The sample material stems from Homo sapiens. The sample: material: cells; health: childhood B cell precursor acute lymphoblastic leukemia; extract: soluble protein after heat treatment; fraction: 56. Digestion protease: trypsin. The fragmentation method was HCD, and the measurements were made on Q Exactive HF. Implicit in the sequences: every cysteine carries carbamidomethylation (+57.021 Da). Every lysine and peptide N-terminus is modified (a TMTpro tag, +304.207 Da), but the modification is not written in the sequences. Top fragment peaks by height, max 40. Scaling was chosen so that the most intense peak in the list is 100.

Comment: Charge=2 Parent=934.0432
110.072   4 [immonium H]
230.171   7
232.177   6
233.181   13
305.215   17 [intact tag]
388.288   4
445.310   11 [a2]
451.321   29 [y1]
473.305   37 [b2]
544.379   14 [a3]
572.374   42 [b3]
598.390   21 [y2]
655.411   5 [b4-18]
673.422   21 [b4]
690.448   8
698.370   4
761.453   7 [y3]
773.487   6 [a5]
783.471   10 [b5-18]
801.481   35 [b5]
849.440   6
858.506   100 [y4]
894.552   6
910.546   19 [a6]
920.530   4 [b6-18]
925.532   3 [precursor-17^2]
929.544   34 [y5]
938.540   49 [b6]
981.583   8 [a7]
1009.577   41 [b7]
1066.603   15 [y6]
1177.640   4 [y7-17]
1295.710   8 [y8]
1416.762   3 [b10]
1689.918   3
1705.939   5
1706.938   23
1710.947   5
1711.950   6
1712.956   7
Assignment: PAVTQHAPYFK
ID confidence: 0.99
Modified residues: only the fixed ones
Monoisotopic mass: 1866.0649 Da
Precursor error: +3.7 ppm
Share of listed intensity explained: 84%
Backbone bonds with an ion: 9 of 10
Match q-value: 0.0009
From protein: Thioredoxin-dependent peroxide reductase, mitochondrial (PRDX3, P30048)
Location: 63-73
Termini: one end was not made by the enzyme